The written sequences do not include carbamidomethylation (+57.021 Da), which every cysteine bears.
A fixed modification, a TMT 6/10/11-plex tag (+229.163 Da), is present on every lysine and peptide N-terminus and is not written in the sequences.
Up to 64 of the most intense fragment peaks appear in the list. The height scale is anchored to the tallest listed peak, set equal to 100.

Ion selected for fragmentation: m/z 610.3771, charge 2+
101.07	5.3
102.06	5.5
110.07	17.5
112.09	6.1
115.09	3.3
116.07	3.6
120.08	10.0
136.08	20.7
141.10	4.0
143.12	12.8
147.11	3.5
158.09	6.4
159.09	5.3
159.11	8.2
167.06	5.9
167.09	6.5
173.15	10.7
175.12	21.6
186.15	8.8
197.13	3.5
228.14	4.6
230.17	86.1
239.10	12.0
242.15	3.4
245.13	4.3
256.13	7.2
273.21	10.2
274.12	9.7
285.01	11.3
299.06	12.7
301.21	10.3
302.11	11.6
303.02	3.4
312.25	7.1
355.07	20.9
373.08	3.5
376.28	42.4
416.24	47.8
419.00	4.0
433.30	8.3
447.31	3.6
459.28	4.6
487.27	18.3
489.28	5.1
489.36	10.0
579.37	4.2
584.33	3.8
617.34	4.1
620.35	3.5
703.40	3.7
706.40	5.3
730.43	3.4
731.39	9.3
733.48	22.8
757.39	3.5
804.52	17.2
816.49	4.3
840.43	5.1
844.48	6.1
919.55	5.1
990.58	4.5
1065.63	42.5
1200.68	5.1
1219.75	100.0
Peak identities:
- 376.28: y_1+
- 489.36: y_2+
- 733.48: y_4+
- 804.52: y_5+
- 919.55: y_6+
- 301.21: b_1+
- 416.24: b_2+
- 487.27: b_3+
- 584.33: b_4+
- 731.39: b_5+
- 844.48: b_6+
- 273.21: a_1+
- 459.28: a_3+
- 703.40: a_5+
- 816.49: a_6+
- 1219.75: parent+
- 120.08: immonium F
- 230.17: tag ion
Likeliest peptide: ADAPFIK
Reliability: 0.99
Mods: only the fixed ones | Theoretical neutral mass: 1218.7378 Da | Bonds covered: 6 of 6 | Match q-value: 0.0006 | Protein match: ATP-dependent protease ATPase subunit HslU (hslU, Q0KF69) | Protein positions: 75-81 | Residues the ladder does not order: none

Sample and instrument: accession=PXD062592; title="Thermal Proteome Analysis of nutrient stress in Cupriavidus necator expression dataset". This one is from Cupriavidus necator H16. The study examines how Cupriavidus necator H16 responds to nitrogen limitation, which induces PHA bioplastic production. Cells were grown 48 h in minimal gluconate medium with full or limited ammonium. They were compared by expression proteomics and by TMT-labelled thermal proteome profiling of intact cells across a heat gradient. Recorded for this sample: strain: H16; material: cells. The digestion used trypsin. The instrument in this experiment was Q Exactive. The peak lists were processed by MaxQuant, which moves fragments of known charge to their 1+ m/z.